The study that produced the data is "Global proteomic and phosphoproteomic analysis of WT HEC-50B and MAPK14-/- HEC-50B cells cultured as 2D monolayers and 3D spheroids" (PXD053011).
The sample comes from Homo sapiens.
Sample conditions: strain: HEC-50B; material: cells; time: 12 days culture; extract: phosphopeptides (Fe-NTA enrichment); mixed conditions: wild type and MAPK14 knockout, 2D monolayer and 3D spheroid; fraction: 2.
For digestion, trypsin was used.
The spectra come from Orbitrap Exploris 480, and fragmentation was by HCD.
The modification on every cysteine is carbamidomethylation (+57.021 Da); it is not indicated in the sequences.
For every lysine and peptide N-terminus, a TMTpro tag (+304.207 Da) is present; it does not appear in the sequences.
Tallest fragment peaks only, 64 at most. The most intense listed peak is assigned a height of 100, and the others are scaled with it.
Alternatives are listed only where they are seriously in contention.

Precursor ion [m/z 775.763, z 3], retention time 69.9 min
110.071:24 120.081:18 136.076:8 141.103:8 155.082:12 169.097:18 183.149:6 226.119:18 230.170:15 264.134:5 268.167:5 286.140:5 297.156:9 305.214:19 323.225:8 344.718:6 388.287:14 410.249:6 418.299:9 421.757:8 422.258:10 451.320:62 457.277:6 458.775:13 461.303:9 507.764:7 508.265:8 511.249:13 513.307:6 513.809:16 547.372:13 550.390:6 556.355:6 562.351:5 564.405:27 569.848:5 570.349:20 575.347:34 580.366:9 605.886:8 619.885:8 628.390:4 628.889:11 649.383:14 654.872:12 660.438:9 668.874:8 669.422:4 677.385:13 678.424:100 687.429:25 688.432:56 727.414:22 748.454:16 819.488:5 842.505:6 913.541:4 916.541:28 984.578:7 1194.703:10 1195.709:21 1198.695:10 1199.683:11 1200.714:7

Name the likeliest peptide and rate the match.
1. GVNLPGAAVDLPAVS(+79.97)EK, 99%

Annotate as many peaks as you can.
226.119 [internal PGA], 268.167 [internal LPG], 286.140 [internal AVD], 297.156 [internal PGAA], 305.214 [tag ion], 410.249 [y5-H3PO4 2+], 451.320 [y1], 458.775 [y6-H3PO4 2+], 461.303 [b2], 507.764 [y6 2+], 508.265 [y6 2+ iso1], 511.249 [internal PGAAVD], 562.351 [y2-H2O], 575.347 [b3], 580.366 [y2], 649.383 [y3-H3PO4], 660.438 [a4], 688.432 [b4], 748.454 [y4-H3PO4], 819.488 [y5-H3PO4], 842.505 [b6], 913.541 [b7], 916.541 [y6-H3PO4], 984.578 [b8]

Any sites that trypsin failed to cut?
No site was missed.

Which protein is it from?
Pyruvate kinase PKM (PKM, P14618), residues 208 to 224.